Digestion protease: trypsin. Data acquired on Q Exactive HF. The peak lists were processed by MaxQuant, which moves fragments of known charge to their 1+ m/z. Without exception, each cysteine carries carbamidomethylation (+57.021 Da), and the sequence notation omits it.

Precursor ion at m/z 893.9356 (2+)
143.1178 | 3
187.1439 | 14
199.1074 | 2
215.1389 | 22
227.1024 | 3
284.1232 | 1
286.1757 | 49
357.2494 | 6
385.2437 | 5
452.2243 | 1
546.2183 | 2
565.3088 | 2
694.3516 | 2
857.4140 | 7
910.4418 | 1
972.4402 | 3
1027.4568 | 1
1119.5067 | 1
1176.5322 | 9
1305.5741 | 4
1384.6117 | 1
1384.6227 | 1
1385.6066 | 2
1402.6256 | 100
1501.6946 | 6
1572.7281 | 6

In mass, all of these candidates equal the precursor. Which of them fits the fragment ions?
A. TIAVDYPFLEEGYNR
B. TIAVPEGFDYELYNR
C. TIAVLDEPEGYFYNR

Candidate B.

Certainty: near certain, 99%
Interpreted peaks:
y11	1402.6256
b3	286.1757
b2	215.1389
a2	187.1439
y9	1176.5322
y6	857.4140
y12	1501.6946
a4	357.2494
y13	1572.7281
b4	385.2437
y10	1305.5741
int PE	227.1024
y7	972.4402
y4	565.3088
int PE-CO	199.1074
int PEGFD	546.2183
y11-NH3	1385.6066
y5	694.3516
y11-H2O	1384.6117
y3	452.2243
y8	1119.5067
int PEG	284.1232